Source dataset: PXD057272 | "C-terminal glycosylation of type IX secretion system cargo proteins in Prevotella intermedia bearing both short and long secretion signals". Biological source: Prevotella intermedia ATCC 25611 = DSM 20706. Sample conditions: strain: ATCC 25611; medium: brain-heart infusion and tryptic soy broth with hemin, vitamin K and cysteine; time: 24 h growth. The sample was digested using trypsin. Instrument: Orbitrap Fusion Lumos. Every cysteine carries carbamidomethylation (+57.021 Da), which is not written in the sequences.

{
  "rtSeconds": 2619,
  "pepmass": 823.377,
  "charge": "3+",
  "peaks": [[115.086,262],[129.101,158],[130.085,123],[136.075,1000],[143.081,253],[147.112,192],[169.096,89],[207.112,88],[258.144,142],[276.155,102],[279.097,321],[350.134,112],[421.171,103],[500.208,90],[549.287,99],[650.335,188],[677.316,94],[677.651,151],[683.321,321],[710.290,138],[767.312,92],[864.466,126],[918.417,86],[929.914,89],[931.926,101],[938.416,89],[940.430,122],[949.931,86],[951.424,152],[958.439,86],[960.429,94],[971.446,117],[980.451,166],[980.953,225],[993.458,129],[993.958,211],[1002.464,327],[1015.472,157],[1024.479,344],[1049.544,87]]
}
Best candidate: AAYDPATNTLTFDNATITTTAEK plus a calcium ion in place of two protons (+37.947 Da), site not determined (confidence 0.40)
Matched peaks:
| m/z | ion |
|---|---|
| 115.086 | a2+ |
| 129.101 | y1-H2O+ |
| 130.085 | y1-NH3+ |
| 136.075 | immonium Y |
| 143.081 | b2+ |
| 147.112 | y1+ |
| 169.096 | int. PA |
| 258.144 | y2-H2O+ |
| 276.155 | y2+ |
| 279.097 | int. YD |
| 350.134 | int. AYD |
| 421.171 | b4+ |
| 500.208 | b5-H2O+ |
| 549.287 | y5+ |
| 650.335 | y6+ |
| 864.466 | y8+ |
| 931.926 | y17-NH3++ |
| 940.430 | y17++ |
| 1015.472 | y19-H2O++ |
| 1024.479 | y19++ |
| 1049.544 | y10+ |